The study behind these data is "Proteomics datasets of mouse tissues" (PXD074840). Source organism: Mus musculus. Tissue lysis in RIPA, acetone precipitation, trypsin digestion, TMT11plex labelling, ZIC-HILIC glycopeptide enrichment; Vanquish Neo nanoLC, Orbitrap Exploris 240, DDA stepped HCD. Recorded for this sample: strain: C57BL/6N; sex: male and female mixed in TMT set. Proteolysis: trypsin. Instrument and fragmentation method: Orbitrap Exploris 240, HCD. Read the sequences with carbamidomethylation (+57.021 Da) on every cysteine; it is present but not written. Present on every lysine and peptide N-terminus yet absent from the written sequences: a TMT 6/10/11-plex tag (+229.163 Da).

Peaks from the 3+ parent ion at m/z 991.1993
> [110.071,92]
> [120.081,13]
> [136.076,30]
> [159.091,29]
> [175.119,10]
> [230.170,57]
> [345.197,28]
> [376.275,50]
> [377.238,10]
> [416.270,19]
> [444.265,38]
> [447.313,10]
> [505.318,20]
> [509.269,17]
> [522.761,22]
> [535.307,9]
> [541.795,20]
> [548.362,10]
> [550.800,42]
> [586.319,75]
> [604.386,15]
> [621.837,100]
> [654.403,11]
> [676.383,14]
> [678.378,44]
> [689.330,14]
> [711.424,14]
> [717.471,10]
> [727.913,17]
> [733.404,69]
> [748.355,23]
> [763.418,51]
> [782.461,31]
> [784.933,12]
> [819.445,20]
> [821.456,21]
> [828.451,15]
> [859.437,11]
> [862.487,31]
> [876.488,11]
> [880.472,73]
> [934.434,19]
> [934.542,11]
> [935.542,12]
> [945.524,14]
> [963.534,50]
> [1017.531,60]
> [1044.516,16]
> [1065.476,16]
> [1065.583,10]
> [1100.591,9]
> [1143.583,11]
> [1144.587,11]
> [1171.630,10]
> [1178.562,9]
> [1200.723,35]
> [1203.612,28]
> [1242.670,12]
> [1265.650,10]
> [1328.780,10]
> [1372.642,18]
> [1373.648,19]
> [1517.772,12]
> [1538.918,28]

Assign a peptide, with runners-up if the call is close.
FASLDVTHAALVNSLWHFGGNEK - 99%

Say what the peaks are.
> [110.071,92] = Imm-H
> [120.081,13] = Imm-F
> [136.076,30] = ?
> [159.091,29] = Imm-W
> [175.119,10] = ?
> [230.170,57] = intact tag
> [345.197,28] = ?
> [376.275,50] = y1
> [377.238,10] = b1
> [416.270,19] = ?
> [444.265,38] = ?
> [447.313,10] = ?
> [505.318,20] = y2
> [509.269,17] = y7^2
> [522.761,22] = ?
> [535.307,9] = b3
> [541.795,20] = b8-H2O^2
> [548.362,10] = ?
> [550.800,42] = b8^2
> [586.319,75] = b9^2
> [604.386,15] = ?
> [621.837,100] = b10^2
> [654.403,11] = ?
> [676.383,14] = y4
> [678.378,44] = b11^2
> [689.330,14] = ?
> [711.424,14] = ?
> [717.471,10] = ?
> [727.913,17] = b12^2
> [733.404,69] = y5
> [748.355,23] = ?
> [763.418,51] = b5
> [782.461,31] = ?
> [784.933,12] = b13^2
> [819.445,20] = b14-H2O^2
> [821.456,21] = ?
> [828.451,15] = b14^2
> [859.437,11] = ?
> [862.487,31] = b6
> [876.488,11] = b15-NH3^2
> [880.472,73] = y6
> [934.434,19] = ?
> [934.542,11] = ?
> [935.542,12] = a7
> [945.524,14] = b7-H2O
> [963.534,50] = b7
> [1017.531,60] = y7
> [1044.516,16] = ?
> [1065.476,16] = ?
> [1065.583,10] = ?
> [1100.591,9] = b8
> [1143.583,11] = ?
> [1144.587,11] = ?
> [1171.630,10] = b9
> [1178.562,9] = ?
> [1200.723,35] = ?
> [1203.612,28] = y8
> [1242.670,12] = b10
> [1265.650,10] = ?
> [1328.780,10] = ?
> [1372.642,18] = ?
> [1373.648,19] = ?
> [1517.772,12] = y11
> [1538.918,28] = ?

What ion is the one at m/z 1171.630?
The peak at m/z 1171.630 is b9: the first 9 residues (FASLDVTHA), charge 1+.

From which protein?
Glycine N-acyltransferase-like protein Keg1 (Keg1, Q9DCY0), residues 169 to 191.

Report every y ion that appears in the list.
y1, y2, y4, y5, y6, y7, y8 and y11.